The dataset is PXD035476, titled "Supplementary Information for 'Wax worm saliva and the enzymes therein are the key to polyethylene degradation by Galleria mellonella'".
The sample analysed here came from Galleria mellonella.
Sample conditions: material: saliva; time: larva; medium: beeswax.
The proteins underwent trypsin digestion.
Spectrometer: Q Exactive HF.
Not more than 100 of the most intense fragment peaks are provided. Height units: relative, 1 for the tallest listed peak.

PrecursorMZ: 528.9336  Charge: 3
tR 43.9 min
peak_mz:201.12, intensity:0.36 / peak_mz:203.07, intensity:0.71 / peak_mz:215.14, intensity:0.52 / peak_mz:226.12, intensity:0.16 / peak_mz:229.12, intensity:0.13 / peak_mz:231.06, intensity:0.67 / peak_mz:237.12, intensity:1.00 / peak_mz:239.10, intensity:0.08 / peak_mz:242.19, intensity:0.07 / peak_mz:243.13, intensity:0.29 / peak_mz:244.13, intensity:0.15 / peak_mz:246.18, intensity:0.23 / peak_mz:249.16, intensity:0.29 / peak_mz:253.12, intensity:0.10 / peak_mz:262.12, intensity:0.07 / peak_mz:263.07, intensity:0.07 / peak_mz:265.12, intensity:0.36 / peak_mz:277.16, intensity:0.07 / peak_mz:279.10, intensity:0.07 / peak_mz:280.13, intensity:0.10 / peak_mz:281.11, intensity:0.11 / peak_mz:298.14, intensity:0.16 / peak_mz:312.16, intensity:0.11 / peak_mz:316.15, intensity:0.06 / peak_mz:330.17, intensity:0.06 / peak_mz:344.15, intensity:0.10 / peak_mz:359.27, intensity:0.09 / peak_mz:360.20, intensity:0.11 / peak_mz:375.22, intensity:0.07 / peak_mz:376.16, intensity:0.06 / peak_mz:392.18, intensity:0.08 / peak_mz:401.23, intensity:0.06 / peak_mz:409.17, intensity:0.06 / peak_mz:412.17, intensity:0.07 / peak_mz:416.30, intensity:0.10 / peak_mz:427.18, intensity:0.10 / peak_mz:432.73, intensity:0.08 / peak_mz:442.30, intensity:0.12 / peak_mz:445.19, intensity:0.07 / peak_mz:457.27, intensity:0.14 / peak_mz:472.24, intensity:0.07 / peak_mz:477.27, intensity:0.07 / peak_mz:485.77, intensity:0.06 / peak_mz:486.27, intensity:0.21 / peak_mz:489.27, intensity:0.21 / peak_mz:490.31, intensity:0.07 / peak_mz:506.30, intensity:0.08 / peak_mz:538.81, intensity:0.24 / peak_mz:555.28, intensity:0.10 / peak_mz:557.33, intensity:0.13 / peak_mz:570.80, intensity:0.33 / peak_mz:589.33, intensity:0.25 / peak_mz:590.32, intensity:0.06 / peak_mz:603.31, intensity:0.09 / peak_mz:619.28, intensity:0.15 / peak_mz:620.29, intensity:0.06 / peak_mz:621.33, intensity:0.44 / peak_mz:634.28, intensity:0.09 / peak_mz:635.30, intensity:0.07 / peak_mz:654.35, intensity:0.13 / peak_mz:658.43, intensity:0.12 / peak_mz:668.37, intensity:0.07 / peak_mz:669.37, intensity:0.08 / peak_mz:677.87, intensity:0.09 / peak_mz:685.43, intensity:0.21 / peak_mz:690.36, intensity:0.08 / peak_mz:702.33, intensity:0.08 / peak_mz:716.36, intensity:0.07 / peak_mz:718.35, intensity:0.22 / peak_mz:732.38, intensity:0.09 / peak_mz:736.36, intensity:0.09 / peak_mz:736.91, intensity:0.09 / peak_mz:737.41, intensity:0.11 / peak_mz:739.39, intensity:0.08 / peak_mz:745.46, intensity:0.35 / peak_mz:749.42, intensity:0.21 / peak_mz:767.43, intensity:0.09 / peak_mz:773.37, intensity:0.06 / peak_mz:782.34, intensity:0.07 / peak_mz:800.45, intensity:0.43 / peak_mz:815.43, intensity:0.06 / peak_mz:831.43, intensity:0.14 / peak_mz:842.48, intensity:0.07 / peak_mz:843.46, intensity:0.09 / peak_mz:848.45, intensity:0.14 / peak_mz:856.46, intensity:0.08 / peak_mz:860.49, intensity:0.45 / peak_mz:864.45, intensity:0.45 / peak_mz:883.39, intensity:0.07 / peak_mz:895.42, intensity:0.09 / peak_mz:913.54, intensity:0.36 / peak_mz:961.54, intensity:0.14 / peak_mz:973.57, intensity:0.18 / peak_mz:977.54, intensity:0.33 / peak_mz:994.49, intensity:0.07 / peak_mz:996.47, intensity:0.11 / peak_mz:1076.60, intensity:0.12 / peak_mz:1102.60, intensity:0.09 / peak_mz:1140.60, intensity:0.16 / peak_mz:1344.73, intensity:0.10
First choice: DDLTYLDKDM[+15.9949]LVK 0.99
Mods: oxidation on M10
Elemental formula: C69H113N15O25S
Error: +2.3 ppm
Explained intensity: 41%
Neutral mass: 1583.779 Da
Residues the ladder does not order: V12-K13
Peak assignments: 203.07 (a2); 231.06 (b2); 246.18 (y2); 312.16 (internal DLT-H2O); 316.15 (a3); 330.17 (internal DLT); 344.15 (b3); 359.27 (y3); 360.20 (internal M[+15.9949]LV); 375.22 (y6++); 376.16 (internal DM[+15.9949]L); 392.18 (internal YLD); 432.73 (y7++); 442.30 (y4-CH4SO); 445.19 (b4); 457.27 (y8-CH4SO++); 472.24 (internal LDKD); 489.27 (y8++); 506.30 (y4); 538.81 (y9-CH4SO++); 557.33 (y5-CH4SO); 570.80 (y9++); 621.33 (y5); 677.87 (y11++); 685.43 (y6-CH4SO); 749.42 (y6); 800.45 (y7-CH4SO); 864.45 (y7); 913.54 (y8-CH4SO); 977.54 (y8); 1076.60 (y9-CH4SO); 1140.60 (y9)